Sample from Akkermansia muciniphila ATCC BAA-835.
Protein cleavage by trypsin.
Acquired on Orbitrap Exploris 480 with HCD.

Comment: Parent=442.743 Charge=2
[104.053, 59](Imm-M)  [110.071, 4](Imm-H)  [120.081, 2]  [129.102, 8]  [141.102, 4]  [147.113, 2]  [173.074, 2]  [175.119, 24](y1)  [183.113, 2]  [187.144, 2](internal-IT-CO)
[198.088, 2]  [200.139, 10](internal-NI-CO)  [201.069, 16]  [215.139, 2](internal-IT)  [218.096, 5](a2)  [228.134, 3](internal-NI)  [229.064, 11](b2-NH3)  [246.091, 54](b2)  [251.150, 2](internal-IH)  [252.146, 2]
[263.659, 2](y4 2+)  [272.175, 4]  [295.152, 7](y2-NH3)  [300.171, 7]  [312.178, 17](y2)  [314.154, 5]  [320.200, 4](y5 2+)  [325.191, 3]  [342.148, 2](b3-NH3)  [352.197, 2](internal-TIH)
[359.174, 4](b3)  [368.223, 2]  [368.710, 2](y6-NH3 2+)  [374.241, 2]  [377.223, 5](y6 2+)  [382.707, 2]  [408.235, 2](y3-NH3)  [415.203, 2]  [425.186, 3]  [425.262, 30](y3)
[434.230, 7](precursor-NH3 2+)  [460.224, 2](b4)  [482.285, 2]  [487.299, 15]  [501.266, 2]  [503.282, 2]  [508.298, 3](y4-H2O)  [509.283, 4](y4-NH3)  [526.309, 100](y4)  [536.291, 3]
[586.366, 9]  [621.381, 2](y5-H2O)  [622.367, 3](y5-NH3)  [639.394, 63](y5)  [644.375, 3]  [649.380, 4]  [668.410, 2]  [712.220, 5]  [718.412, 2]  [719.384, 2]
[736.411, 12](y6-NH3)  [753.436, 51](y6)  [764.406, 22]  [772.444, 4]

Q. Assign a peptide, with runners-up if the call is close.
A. MNITIHR
Assignment confidence: 99%

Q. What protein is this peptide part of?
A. Pirin domain protein (Amuc_1827, B2UN34), residues 1 to 7.

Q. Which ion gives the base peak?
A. At m/z 526.309 the ion is y4, which denotes the last 4 residues (TIHR), charge 1+.

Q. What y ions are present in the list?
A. y1, y2, y3, y4, y5 and y6.